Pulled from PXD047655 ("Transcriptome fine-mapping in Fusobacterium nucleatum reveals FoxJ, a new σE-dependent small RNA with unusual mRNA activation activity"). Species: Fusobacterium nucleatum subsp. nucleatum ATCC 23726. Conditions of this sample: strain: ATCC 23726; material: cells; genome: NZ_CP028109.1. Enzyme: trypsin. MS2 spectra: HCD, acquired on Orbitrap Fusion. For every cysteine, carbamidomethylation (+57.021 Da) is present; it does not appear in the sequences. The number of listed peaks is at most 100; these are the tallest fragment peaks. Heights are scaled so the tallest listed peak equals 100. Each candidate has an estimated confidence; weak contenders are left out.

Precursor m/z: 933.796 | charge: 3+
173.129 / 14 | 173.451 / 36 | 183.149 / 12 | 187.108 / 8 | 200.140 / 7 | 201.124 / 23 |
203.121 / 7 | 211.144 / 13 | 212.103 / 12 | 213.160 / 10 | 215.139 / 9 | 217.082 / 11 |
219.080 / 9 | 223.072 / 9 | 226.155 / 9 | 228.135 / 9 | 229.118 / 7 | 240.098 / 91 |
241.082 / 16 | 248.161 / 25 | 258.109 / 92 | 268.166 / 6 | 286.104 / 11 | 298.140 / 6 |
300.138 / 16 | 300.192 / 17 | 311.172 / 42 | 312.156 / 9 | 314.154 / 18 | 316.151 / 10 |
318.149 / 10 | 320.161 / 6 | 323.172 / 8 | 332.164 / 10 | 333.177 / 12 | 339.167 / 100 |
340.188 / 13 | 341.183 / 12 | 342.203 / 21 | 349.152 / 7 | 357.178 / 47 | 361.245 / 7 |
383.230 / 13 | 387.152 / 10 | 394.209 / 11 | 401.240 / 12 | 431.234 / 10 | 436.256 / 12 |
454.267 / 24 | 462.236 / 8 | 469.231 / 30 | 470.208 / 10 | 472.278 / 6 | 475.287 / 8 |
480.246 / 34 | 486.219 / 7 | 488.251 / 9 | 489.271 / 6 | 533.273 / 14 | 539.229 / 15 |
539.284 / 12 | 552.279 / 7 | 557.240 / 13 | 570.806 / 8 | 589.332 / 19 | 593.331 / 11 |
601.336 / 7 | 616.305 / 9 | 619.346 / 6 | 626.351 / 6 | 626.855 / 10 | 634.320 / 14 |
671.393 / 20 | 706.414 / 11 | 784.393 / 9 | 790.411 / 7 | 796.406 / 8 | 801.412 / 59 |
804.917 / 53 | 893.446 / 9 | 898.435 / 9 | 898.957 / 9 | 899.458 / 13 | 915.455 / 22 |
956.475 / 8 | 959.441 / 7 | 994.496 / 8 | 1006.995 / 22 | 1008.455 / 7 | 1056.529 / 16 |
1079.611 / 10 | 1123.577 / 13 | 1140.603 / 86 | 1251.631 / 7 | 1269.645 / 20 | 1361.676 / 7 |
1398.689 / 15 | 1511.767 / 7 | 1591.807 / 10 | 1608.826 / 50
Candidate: EQVMSIVTDSTPLEEPKNPDNNITK (confidence 0.99)
Elemental formula: C118H195N31O45S
Calculated mass: 2798.3644 Da
Intensity explained: 68%
Protein match: Tryptophan--tRNA ligase (trpS, D5RCA0)
Residues: 211-235
Taxon: Fusobacterium nucleatum
Assignments: 173.129 internal SI-CO, 183.149 internal PL-CO, 200.140 internal QV-CO, 201.124 internal SI, 211.144 internal PL, 212.103 internal NP, 213.160 internal IV, 215.139 internal IT, 217.082 internal TD, 219.080 internal MS, 226.155 internal PK, 228.135 internal QV, 240.098 b2-H2O, 241.082 b2-NH3, 248.161 y2, 258.109 b2, 298.140 internal VTD-H2O, 300.138 internal VMS-H2O, 300.192 internal SIV, 314.154 internal MSI-H2O, 316.151 internal VTD, 318.149 internal VMS, 332.164 internal MSI, 339.167 b3-H2O, 340.188 internal PLE, 357.178 b3, 361.245 y3, 401.240 internal SIVT, 431.234 internal VMSI, 469.231 internal PLEE, 470.208 b4-H2O, 475.287 y4, 552.279 internal PKNPD, 557.240 b5-H2O, 570.806 y10 2+, 589.332 y5, 796.406 y14-NH3 2+, 801.412 y7, 804.917 y14 2+, 898.435 y8-NH3, 898.957 y16 2+, 899.458 y16 2+ iso1, 915.455 y8, 956.475 y17 2+, 1006.995 y18 2+, 1056.529 y19 2+, 1123.577 y10-NH3, 1140.603 y10, 1251.631 y11-H2O, 1269.645 y11, 1398.689 y12, 1511.767 y13, 1591.807 y14-NH3, 1608.826 y14